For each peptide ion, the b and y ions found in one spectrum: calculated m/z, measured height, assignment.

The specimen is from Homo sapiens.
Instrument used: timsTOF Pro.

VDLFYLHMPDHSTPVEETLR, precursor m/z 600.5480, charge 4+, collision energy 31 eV
518.293 = 0.75 "y4";
647.336 = 0.50 "y5";
690.841 = 0.89 "y12++";
746.404 = 0.71 "y6";
751.403 = 0.73 "b6";
756.362 = 0.90 "y13++";
824.891 = 0.57 "y14++";
827.390 = 1.00 "b14++";
843.457 = 0.64 "y7";
881.433 = 0.67 "y15++";
944.505 = 0.58 "y8";
1019.502 = 0.94 "b8";
1031.537 = 0.43 "y9";
1036.499 = 0.50 "y17++";
1380.675 = 0.31 "y12"

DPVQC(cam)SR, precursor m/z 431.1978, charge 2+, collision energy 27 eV
213.087 = 0.57 "b2";
262.151 = 0.43 "y2";
312.155 = 0.28 "b3";
422.182 = 0.37 "y3";
440.214 = 0.35 "b4";
550.240 = 1.00 "y4";
600.245 = 0.34 "b5";
649.309 = 0.20 "y5";
746.361 = 0.33 "y6"

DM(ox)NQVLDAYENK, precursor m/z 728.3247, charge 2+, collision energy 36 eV
261.156 = 0.48 "y2";
263.070 = 1.00 "b2";
377.113 = 0.28 "b3";
390.198 = 0.34 "y3";
505.171 = 0.19 "b4";
553.262 = 0.23 "y4";
604.240 = 0.28 "b5";
624.299 = 0.28 "y5";
717.324 = 0.34 "b6";
739.326 = 0.30 "y6";
852.410 = 0.49 "y7";
903.388 = 0.03 "b8";
951.478 = 0.57 "y8";
1079.537 = 0.22 "y9";
1193.580 = 0.27 "y10"